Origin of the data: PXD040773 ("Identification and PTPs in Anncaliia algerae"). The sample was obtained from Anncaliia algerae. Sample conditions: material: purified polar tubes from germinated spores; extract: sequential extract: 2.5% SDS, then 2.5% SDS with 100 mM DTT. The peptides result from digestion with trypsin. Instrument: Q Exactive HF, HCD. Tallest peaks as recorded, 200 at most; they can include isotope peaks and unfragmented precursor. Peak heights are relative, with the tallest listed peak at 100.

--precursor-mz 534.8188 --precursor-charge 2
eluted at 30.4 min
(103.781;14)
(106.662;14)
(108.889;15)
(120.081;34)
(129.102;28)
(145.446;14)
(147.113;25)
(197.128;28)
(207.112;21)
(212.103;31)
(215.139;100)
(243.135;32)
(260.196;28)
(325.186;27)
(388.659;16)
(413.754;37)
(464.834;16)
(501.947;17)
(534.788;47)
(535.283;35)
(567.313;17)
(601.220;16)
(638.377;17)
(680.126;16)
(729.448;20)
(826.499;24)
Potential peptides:
1. EIPNIIEIK (0.99)
Molecular formula: C49H85N11O15
Theoretical neutral mass: 1067.6227 Da
Precursor error: +0.4 ppm
Explained intensity: 54%
Cleavages seen: 5 of 8
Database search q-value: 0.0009
Neutral mass: 1067.623 Da
Identified fragments: 129.102 y1-H2O | 147.113 y1 | 212.103 int(PN) | 215.139 a2 | 243.135 b2 | 260.196 y2 | 325.186 int(IPN) | 413.754 y7²⁺ | 567.313 b5 | 729.448 y6 | 826.499 y7